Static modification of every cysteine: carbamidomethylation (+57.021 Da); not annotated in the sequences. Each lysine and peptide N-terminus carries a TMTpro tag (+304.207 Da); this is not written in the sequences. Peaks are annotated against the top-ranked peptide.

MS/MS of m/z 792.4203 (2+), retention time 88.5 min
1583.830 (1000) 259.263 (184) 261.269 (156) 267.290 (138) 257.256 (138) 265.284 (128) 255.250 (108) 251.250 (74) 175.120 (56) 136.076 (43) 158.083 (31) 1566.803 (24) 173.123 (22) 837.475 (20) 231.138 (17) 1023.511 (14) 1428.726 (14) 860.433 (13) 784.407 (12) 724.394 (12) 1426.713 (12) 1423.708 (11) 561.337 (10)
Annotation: y(1) at 175.12 | y(7) at 860.43 | y(8) at 1023.51 | b(2) at 561.34 | b(3) at 724.39 | b(4) at 837.48 | parent at 1583.83 | immonium Y at 136.08
Proposed peptide: QQYLQSIEDR, 90%
Elemental formula: C62[13C]7H111N17[15N]2O23
Theoretical neutral mass: 1582.8276 Da
Matched intensity: 52%
Bond coverage: 4 of 9
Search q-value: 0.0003
Precursor neutral mass: 1582.826 Da
Residues the ladder does not order: Q1-Q2, Q5-D9

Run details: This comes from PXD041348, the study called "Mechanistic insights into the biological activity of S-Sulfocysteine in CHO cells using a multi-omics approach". Organism(s): Cricetulus griseus. Experimental condition: run type: fraction series; strain: CHO-K1 GS; material: cells; extract: tryptic peptides, high pH reversed-phase fraction; fraction: fraction 2. The peptides come from proteins digested with trypsin. Data were collected on timsTOF Pro.